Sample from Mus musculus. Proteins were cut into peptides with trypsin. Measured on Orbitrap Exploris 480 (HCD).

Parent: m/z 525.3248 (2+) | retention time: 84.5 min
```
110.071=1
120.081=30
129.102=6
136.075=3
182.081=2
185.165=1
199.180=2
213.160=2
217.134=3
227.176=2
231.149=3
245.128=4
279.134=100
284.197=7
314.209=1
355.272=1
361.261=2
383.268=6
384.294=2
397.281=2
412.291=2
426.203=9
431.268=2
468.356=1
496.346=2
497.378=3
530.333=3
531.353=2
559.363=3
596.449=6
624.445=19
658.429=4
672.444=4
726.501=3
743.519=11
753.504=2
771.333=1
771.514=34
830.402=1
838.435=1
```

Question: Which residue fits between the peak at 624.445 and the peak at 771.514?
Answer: The separation is 147.069, consistent with phenylalanine (F) at residue mass 147.068.

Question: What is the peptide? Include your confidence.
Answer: KLGLLVFPY
Probability correct: 95%

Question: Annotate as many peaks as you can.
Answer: 182.08 -> y1 | 279.13 -> y2 | 426.20 -> y3 | 412.29 -> b4 | 624.45 -> b6 | 771.51 -> b7 | 753.50 -> b7-H2O | 384.29 -> a4 | 596.45 -> a6 | 743.52 -> a7 | 185.17 -> internal LV-CO | 199.18 -> internal LL-CO | 213.16 -> internal LV | 217.13 -> internal FP-CO | 227.18 -> internal LL | 245.13 -> internal FP | 284.20 -> internal LGL | 383.27 -> internal GLLV | 397.28 -> internal LGLL | 120.08 -> imm(F) | 136.08 -> imm(Y)

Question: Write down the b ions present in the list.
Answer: b4, b6 and b7.

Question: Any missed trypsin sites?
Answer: Cleavage was missed after K1, for a total of 1.